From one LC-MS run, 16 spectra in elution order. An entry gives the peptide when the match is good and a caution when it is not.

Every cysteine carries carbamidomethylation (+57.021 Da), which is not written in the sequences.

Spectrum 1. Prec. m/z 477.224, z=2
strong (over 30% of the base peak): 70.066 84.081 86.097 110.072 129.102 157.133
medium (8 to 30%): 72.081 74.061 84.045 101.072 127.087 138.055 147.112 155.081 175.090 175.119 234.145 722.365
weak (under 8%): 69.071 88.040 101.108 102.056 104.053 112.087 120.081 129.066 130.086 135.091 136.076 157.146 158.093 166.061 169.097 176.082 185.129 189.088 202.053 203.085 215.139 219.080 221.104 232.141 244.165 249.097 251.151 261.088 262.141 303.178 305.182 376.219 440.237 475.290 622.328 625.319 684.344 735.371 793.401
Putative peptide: AMEM(ox)VAASK (confidence 0.55); else AM(ox)EMVAASK (confidence 0.35)
Explained peaks for the leading candidate: y1 at 147.112 | y2 at 234.145 | y3 at 305.182 | y4 at 376.219 | y5 at 475.290 | y6 at 622.328 | b2 at 203.085 | y1-H2O at 129.102 | y1-NH3 at 130.086 | a2 at 175.090 | imm. V at 72.081 | imm. E-H2O at 84.045 | imm. K-NH3 at 84.081 | imm. K at 101.108 | imm. E at 102.056 | imm. M at 104.053

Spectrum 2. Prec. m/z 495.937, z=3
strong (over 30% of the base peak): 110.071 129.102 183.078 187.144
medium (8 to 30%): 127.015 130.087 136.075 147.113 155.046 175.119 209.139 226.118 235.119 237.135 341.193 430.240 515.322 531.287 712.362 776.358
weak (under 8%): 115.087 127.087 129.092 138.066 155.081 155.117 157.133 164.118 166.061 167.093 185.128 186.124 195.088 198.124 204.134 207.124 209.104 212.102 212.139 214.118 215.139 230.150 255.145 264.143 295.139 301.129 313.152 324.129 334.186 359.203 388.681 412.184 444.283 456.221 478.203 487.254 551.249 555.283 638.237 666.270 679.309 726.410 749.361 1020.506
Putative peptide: KTTLAPNTQTASPR (confidence 0.90)
Explained peaks: y1 at 175.119 | y3 at 359.203 | y4 at 430.240 | y5 at 531.287 | b2 at 230.150 | b4 at 444.283 | b5 at 515.322 | b7 at 726.410 | y2-NH3 at 255.145 | y3-H2O at 341.193 | b2-H2O at 212.139

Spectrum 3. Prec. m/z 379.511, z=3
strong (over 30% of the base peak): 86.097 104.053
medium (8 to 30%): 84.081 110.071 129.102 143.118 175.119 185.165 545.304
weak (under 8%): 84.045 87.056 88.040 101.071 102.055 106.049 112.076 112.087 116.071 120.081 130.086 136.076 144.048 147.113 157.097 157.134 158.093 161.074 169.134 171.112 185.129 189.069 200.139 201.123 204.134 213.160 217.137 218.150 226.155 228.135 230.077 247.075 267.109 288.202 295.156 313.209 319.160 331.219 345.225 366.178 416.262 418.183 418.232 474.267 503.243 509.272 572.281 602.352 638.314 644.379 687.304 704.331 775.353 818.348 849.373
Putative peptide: MGIMDEERR (confidence 0.99)
Explained peaks: y1 at 175.119 | y2 at 331.219 | y4^2 at 295.156 | y5 at 704.331 | y8^2 at 503.243 | b2 at 189.069 | y1-NH3 at 158.093 | y2-H2O at 313.209 | y4-NH3 at 572.281 | y5-NH3 at 687.304 | y6-NH3 at 818.348 | a2 at 161.074 | internal-GI-CO at 143.118 | internal-GI at 171.112 | internal-MD at 247.075 | imm. E-H2O at 84.045 | imm. L/I at 86.097 | imm. D at 88.040 | imm. E at 102.055 | imm. M at 104.053 | imm. R-NH3 at 112.087
Looks chimeric with: GVALVDGK [z=2] - y1 at 147.113 | b2 at 157.097 | y2 at 204.134 | b3 at 228.135 | y3 at 319.160 | y4 at 418.232 | y6 at 602.352

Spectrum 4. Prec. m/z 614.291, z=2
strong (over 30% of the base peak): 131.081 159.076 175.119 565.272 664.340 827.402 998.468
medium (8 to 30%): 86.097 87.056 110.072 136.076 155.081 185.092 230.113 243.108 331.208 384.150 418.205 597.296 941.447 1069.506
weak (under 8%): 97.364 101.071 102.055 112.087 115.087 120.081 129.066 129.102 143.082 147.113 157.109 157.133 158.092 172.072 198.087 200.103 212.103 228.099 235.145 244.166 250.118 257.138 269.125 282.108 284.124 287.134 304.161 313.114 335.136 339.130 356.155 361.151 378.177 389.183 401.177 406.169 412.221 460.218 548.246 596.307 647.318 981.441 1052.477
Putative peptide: SAAGNYVFNER (confidence 0.99)
Explained peaks: y1 at 175.119 | y2 at 304.161 | y3 at 418.205 | y4 at 565.272 | y5 at 664.340 | y6 at 827.402 | y7 at 941.447 | y8 at 998.468 | y9 at 1069.506 | b2 at 159.076 | b3 at 230.113 | b4 at 287.134 | b5 at 401.177 | y1-H2O at 157.109 | y1-NH3 at 158.092 | y4-NH3 at 548.246 | y5-NH3 at 647.318 | y8-NH3 at 981.441 | y9-NH3 at 1052.477 | b3-H2O at 212.103 | b4-H2O at 269.125 | b5-NH3 at 384.150 | a2 at 131.081 | internal-AG-CO at 101.071 | internal-AA-CO at 115.087 | internal-AG at 129.066 | internal-AA at 143.082 | internal-GN at 172.072 | internal-AAG at 200.103 | internal-AGN at 243.108 | internal-GNY at 335.136 | internal-AGNY at 406.169 | imm. N at 87.056 | imm. E at 102.055 | imm. R-NH3 at 112.087 | imm. F at 120.081 | imm. Y at 136.076

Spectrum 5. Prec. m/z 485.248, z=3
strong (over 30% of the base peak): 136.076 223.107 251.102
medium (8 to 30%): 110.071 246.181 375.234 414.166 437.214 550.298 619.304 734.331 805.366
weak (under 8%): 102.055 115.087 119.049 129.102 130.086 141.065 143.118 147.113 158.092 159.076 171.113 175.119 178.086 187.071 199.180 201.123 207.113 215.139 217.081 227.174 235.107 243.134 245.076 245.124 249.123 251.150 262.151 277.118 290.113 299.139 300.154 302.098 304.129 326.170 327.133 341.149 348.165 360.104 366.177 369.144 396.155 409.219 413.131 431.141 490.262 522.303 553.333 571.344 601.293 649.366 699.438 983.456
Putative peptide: HLDALVADEDLSR (confidence 0.99)
Explained peaks: y1 at 175.119 | y2 at 262.151 | y3 at 375.234 | y4 at 490.262 | y5 at 619.304 | y6 at 734.331 | y7 at 805.366 | b2 at 251.150 | b3 at 366.177 | b4 at 437.214 | b5 at 550.298 | b6 at 649.366 | y1-NH3 at 158.092 | y2-NH3 at 245.124 | y5-H2O at 601.293 | b3-H2O at 348.165 | a4 at 409.219 | a5 at 522.303 | internal-LDA at 300.154 | internal-DED at 360.104 | internal-ADED at 431.141 | imm. E at 102.055 | imm. H at 110.071

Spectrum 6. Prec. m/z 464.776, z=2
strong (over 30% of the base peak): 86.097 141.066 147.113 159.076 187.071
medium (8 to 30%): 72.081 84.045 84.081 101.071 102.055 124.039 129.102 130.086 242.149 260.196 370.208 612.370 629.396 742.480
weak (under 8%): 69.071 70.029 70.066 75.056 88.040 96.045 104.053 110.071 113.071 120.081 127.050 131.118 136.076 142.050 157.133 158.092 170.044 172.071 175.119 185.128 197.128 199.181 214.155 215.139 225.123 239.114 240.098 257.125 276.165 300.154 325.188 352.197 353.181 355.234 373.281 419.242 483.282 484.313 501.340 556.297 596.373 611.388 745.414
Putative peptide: GELQQLIK (confidence 0.99)
Explained peaks: y1 at 147.113 | y2 at 260.196 | y3 at 373.281 | y4 at 501.340 | y5 at 629.396 | y6 at 742.480 | b2 at 187.071 | b3 at 300.154 | y1-H2O at 129.102 | y1-NH3 at 130.086 | y4-NH3 at 484.313 | y5-NH3 at 612.370 | a2 at 159.076 | internal-LQ-CO at 214.155 | internal-LQ at 242.149 | internal-QQ at 257.125 | internal-QLI at 355.234 | internal-LQQ at 370.208 | imm. E-H2O at 84.045 | imm. K-NH3 at 84.081 | imm. L/I at 86.097 | imm. Q at 101.071 | imm. E at 102.055

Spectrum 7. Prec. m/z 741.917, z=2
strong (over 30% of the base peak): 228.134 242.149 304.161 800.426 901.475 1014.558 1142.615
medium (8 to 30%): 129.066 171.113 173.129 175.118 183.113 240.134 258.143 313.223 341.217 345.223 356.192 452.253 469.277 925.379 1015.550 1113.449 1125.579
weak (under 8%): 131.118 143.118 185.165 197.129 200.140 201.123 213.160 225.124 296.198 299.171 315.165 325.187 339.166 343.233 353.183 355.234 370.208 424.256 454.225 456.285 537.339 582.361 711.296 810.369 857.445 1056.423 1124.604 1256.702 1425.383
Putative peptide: GAVIQLTPQTEAVR (confidence 0.99)
Explained peaks: y1 at 175.118 | y3 at 345.223 | y7 at 800.426 | y8 at 901.475 | y9 at 1014.558 | y10 at 1142.615 | b2 at 129.066 | b3 at 228.134 | b4 at 341.217 | b5 at 469.277 | b6 at 582.361 | y10-H2O at 1124.604 | y10-NH3 at 1125.579 | b5-NH3 at 452.253 | a3 at 200.140 | a4 at 313.223 | internal-AV-CO at 143.118 | internal-AV at 171.113 | internal-VI-CO at 185.165 | internal-VI at 213.160 | internal-IQ at 242.149 | internal-IQL at 355.234

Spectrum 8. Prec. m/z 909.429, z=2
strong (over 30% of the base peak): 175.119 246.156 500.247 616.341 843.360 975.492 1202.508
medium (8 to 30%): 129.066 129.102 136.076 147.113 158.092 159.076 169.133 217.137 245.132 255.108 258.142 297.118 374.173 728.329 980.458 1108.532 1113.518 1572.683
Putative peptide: DRLDNNDMIDQLEAR (confidence 0.90)
Explained peaks: y1 at 175.119 | y2 at 246.156 | y5 at 616.341 | y8 at 975.492 | b4 at 500.247 | b6 at 728.329 | b7 at 843.360 | b10 at 1202.508 | b13 at 1572.683 | y1-NH3 at 158.092 | b2-NH3 at 255.108 | internal-MI-CO at 217.137 | internal-MI at 245.132

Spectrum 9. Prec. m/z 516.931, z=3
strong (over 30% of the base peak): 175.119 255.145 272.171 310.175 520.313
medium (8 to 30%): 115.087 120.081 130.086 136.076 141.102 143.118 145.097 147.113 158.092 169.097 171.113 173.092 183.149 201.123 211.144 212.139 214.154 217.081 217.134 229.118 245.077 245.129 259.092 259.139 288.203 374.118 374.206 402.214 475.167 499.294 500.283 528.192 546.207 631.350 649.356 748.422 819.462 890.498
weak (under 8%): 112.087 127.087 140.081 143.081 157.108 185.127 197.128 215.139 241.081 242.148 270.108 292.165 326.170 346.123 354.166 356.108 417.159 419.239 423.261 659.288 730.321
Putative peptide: ATDEEIAAVEPLYK (confidence 0.99)
Explained peaks: y1 at 147.113 | y2 at 310.175 | y3 at 423.261 | y4 at 520.313 | y5 at 649.356 | y6 at 748.422 | y7 at 819.462 | y8 at 890.498 | b2 at 173.092 | b4 at 417.159 | b5 at 546.207 | b6 at 659.288 | b7 at 730.321 | y1-NH3 at 130.086 | y2-H2O at 292.165 | y5-H2O at 631.350 | b3-H2O at 270.108 | b5-H2O at 528.192 | a2 at 145.097 | internal-AAV at 242.148 | internal-VEP at 326.170 | internal-TDE at 346.123 | internal-DEE-H2O at 356.108 | internal-DEE at 374.118 | internal-PLY at 374.206 | internal-TDEE at 475.167 | imm. Y at 136.076

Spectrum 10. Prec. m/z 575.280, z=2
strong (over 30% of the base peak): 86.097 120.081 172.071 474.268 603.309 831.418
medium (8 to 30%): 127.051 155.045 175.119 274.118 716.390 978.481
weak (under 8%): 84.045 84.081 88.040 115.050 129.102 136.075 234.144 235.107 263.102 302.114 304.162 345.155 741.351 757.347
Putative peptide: GNFDLEGLER (confidence 0.99)
Explained peaks: y1 at 175.119 | y2 at 304.162 | y4 at 474.268 | y5 at 603.309 | y6 at 716.390 | y7 at 831.418 | y8 at 978.481 | b2 at 172.071 | b2-NH3 at 155.045 | b3-NH3 at 302.114 | internal-FD-CO at 235.107 | internal-FD at 263.102 | imm. E-H2O at 84.045 | imm. L/I at 86.097 | imm. D at 88.040 | imm. F at 120.081

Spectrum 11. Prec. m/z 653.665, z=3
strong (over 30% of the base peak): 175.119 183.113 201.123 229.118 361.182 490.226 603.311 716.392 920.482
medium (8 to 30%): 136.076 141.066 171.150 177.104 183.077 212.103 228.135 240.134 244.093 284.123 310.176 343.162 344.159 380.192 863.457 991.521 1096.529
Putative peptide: EVVQDPAAGTAGFLIEADR (confidence 0.99)
Explained peaks: y1 at 175.119 | y3 at 361.182 | y4 at 490.226 | y5 at 603.311 | y6 at 716.392 | y7 at 863.457 | y8 at 920.482 | y9 at 991.521 | b2 at 229.118 | b12 at 1096.529 | y3-NH3 at 344.159 | b3-H2O at 310.176 | a2 at 201.123 | internal-VQ at 228.135 | internal-PAA at 240.134 | internal-QD at 244.093 | internal-DPA at 284.123 | internal-VQD at 343.162

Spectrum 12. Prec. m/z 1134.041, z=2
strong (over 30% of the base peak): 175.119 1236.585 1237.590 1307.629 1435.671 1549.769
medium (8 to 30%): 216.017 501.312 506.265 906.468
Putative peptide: AVGSETSSLQASQDEFENLVR (confidence 0.90)
Explained peaks: y1 at 175.119 | y4 at 501.312 | y7 at 906.468 | y10 at 1236.585 | y11 at 1307.629 | y12 at 1435.671

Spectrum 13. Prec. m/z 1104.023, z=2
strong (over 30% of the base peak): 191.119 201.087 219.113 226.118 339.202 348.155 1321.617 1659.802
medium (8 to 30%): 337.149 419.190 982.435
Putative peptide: AFEAEPQLPEIYEADEEVK (confidence 0.90)
Explained peaks: y8 at 982.435 | y11 at 1321.617 | y14 at 1659.802 | b2 at 219.113 | b3 at 348.155 | b4 at 419.190 | a2 at 191.119 | internal-EA at 201.087 | internal-PQ at 226.118 | internal-PQL at 339.202

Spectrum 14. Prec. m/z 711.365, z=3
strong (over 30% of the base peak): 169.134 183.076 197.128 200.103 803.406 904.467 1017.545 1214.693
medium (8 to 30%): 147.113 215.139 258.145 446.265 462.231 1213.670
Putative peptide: AQEELGYQPVITLDEGIEK (confidence 0.90)
Explained peaks: y1 at 147.113 | y4 at 446.265 | y7 at 803.406 | y8 at 904.467 | y9 at 1017.545 | y11 at 1213.670 | b2 at 200.103 | y2-H2O at 258.145 | b2-NH3 at 183.076 | internal-PV-CO at 169.134 | internal-PV at 197.128 | internal-IT at 215.139

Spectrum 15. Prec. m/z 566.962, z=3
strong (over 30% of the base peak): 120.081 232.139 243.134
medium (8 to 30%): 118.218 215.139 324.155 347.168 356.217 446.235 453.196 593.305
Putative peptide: LELINPPEEAFVDGR (confidence 0.90)
Explained peaks: y2 at 232.139 | y3 at 347.168 | y4 at 446.235 | y5 at 593.305 | b2 at 243.134 | b3 at 356.217 | a2 at 215.139 | internal-PPE at 324.155 | internal-PPEE at 453.196 | imm. F at 120.081

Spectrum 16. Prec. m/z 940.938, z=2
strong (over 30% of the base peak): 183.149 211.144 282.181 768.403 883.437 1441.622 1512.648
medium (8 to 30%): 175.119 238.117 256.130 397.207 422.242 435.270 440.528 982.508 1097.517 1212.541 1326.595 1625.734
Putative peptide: GTPLADNDDVDAFDFIR (confidence 0.99)
Explained peaks: y1 at 175.119 | y3 at 435.270 | y6 at 768.403 | y7 at 883.437 | y8 at 982.508 | y9 at 1097.517 | y10 at 1212.541 | y11 at 1326.595 | y12 at 1441.622 | y13 at 1512.648 | y14 at 1625.734 | b3 at 256.130 | b3-H2O at 238.117 | b5-H2O at 422.242 | internal-PL-CO at 183.149 | internal-PL at 211.144 | internal-PLA at 282.181 | internal-PLAD at 397.207

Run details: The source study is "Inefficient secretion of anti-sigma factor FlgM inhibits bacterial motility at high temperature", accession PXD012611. Sample from Escherichia coli. Recorded for this sample: run type: fraction series; material: cells; pool: peptides of all growth temperatures (37°C and 42°C); extract: high pH reversed-phase peptide fraction. Proteolysis: trypsin. For these measurements the instrument was Q Exactive.